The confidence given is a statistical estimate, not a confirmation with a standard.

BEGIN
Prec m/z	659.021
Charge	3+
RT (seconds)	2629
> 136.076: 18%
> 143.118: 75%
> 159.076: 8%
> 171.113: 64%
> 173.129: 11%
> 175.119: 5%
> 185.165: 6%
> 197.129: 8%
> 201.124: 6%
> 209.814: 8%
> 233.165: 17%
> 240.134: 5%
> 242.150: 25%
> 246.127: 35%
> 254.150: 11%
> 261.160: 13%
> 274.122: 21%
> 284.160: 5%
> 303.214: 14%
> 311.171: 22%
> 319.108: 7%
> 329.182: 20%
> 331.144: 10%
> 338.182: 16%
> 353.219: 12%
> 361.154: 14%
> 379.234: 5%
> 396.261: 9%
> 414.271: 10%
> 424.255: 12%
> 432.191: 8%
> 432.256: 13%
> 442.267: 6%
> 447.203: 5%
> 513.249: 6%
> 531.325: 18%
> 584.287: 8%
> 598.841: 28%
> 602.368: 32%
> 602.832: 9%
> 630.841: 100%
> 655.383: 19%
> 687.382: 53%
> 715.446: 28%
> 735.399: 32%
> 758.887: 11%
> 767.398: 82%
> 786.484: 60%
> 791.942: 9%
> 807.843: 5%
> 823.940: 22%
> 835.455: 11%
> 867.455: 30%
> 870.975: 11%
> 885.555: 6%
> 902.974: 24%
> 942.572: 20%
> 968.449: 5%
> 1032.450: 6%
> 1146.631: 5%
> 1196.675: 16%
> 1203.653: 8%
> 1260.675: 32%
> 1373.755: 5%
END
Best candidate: GLASLC[Carbamidomethyl]IGGGM[Oxidation]GVALAVERK
Probability correct: 0.99
Chemical formula: C83H147N25O26S2
From protein: Acetyl-CoA acetyltransferase (phaA, P14611)
Taxon: Cupriavidus necator
Observed mass: 1974.041 Da
Residues the ladder does not order: G1-L2, G10-M11, R19-K20
Peak labels:
* 630.841 = y13++
* 767.398 = y15++
* 143.118 = a2
* 171.113 = b2
* 786.484 = y7
* 687.382 = y14++
* 246.127 = int LC[Carbamidomethyl]-CO
* 1260.675 = y13
* 735.399 = y15-CH4SO++
* 602.368 = y5
* 867.455 = y17++
* 598.841 = y13-CH4SO++
* 715.446 = y6
* 242.150 = b3
* 902.974 = y18++
* 823.940 = y16++
* 311.171 = b4-H2O
* 274.122 = int LC[Carbamidomethyl]
* 942.572 = y9
* 329.182 = b4
* 655.383 = y14-CH4SO++
* 531.325 = y4
* 1196.675 = y13-CH4SO
* 361.154 = int SLC[Carbamidomethyl]
* 303.214 = y2
* 432.256 = y3
* 424.255 = b5-H2O
* 835.455 = y17-CH4SO++
* 173.129 = int SL-CO
* 870.975 = y18-CH4SO++
* 758.887 = y15-NH3++
* 414.271 = a5
* 331.144 = int C[Carbamidomethyl]IG
* 791.942 = y16-CH4SO++
* 1203.653 = y12
* 159.076 = int AS
* 432.191 = int ASLC[Carbamidomethyl]
* 584.287 = b6-H2O
* 319.108 = int GGGM[Oxidation]
* 442.267 = b5
* 885.555 = y8
* 201.124 = int SL
* 1146.631 = y11
* 1373.755 = y14

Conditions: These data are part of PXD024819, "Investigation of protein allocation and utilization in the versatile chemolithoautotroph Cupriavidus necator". Sample origin: Cupriavidus necator H16. Recorded for this sample: strain: H16 (DSM 428); genome: GCA_000009285.2; material: whole cells; setting: chemostat steady state; medium: minimal medium, ammonium limitation (fructose carbon source); dilution rate: 0.25 per hour. The digest was prepared with trypsin. Spectra were recorded on Q Exactive HF using HCD fragmentation.